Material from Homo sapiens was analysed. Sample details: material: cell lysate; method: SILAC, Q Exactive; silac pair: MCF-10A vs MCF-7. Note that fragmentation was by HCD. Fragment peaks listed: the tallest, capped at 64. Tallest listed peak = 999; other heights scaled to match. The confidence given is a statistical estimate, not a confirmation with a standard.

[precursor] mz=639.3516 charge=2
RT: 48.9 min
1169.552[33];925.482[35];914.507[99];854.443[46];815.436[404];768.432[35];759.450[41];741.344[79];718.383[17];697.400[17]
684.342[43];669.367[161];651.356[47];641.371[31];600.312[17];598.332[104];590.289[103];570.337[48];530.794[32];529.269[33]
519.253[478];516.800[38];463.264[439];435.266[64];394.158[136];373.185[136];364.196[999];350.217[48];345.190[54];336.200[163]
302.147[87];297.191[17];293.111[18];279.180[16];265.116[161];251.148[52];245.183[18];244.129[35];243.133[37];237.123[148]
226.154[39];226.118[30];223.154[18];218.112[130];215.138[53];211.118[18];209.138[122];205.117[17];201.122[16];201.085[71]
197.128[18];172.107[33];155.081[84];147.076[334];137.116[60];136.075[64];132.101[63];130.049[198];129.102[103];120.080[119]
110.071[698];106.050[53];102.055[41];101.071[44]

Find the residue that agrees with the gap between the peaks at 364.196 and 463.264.
Measured gap 99.068 versus residue mass 99.068: a match to valine (V).

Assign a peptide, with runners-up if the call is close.
(+42.01)-ALHVPKAPGFAQ
Estimated probability: 0.99
Not ruled out: -

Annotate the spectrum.
ion	m/z
y1	147.076
y2	218.112
y5	519.253
y6	590.289
y7	718.383
y8	815.436
y9	914.507
b3	364.196
b4	463.264
b7	759.450
b10++	530.794
y1-NH3	130.049
y2-NH3	201.085
a3	336.200
a4	435.266
internal PG	155.081
internal VP	197.128
internal LH-CO	223.154
internal APG	226.118
internal PK	226.154
internal LH	251.148
internal PKA	297.191
internal PGF	302.147
internal LHV	350.217
internal APGF	373.185
internal PKAPGF	598.332
imm Q	101.071
imm H	110.071
imm F	120.080

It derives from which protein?
T-complex protein 1 subunit theta (CCT8, P50990), residues 2 to 13.

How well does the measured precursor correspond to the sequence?
Theory gives m/z 639.3537; the error is then -3.3 ppm.

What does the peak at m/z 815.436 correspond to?
The m/z 815.436 peak is y8, meaning the last 8 residues (PKAPGFAQ), charge 1+.